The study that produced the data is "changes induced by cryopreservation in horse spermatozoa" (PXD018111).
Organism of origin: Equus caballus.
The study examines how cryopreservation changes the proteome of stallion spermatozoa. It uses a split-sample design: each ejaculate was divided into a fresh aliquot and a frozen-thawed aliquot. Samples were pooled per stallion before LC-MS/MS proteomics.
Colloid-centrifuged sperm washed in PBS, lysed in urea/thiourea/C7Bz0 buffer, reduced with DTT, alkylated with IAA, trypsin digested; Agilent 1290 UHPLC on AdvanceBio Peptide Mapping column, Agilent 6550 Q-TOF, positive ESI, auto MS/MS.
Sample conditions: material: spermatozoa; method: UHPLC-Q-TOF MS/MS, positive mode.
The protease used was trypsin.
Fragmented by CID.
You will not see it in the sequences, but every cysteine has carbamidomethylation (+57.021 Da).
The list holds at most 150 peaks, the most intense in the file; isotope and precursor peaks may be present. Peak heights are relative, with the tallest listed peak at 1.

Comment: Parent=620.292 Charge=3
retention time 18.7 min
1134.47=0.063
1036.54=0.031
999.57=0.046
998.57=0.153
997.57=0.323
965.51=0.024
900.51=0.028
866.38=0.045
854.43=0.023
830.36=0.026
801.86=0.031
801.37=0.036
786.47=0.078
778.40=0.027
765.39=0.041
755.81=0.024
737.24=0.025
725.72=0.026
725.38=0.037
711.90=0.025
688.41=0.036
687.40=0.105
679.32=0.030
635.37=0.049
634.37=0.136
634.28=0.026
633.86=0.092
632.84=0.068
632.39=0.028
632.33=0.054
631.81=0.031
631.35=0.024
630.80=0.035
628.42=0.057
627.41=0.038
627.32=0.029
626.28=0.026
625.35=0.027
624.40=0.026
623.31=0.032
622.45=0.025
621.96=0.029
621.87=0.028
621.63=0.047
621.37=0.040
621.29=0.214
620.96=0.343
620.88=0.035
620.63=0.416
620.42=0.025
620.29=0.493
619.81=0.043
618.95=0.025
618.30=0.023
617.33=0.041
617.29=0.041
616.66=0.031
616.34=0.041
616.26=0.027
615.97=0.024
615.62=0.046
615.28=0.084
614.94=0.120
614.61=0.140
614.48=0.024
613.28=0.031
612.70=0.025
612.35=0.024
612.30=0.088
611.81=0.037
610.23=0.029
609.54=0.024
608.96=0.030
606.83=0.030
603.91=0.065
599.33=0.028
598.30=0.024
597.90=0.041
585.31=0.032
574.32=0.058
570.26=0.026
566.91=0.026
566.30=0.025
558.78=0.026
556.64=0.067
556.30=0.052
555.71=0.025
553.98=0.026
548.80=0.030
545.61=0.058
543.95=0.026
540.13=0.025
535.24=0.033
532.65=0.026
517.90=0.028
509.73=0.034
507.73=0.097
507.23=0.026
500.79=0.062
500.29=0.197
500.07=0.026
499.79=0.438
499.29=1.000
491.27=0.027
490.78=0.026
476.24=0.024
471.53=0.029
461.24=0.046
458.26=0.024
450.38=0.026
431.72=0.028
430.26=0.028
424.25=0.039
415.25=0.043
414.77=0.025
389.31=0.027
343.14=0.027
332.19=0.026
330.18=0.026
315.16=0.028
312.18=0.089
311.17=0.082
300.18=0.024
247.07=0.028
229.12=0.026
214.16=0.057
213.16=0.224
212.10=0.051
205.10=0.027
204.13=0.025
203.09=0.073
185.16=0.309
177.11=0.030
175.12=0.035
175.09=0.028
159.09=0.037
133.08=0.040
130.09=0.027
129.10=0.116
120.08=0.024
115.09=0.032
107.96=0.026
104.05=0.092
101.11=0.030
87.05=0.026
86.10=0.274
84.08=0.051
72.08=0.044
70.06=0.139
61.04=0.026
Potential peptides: {"KEDMILDCELNWHR": "very high, 98%"}
Modifications: only the fixed ones; Chemical formula: C79H123N23O25S2; Monoisotopic mass: 1857.8502 Da; Intensity explained: 15%; Measured neutral mass: 1857.854 Da; Residues the ladder does not order: K1-E2, D3-I5, L6-D7, N11-W12
Identified fragments: 84.08 [Imm-K-NH3]; 86.10 [Imm-L/I]; 87.05 [Imm-N]; 101.11 [a1]; 104.05 [Imm-M]; 159.09 [Imm-W]; 175.12 [y1]; 312.18 [y2]; 507.73 [y7++]; 612.30 [y4]; 613.28 [y9-NH3++]; 614.61 [precursor-NH3+++]; 614.94 [precursor-NH3+++ 13C]; 615.28 [precursor-NH3+++ 13C2]; 615.62 [precursor-NH3+++ 13C3]; 617.29 [b5]; 725.38 [y5]; 801.37 [y12++]; 801.86 [y12++ 13C]; 854.43 [y6]; 1134.47 [b9]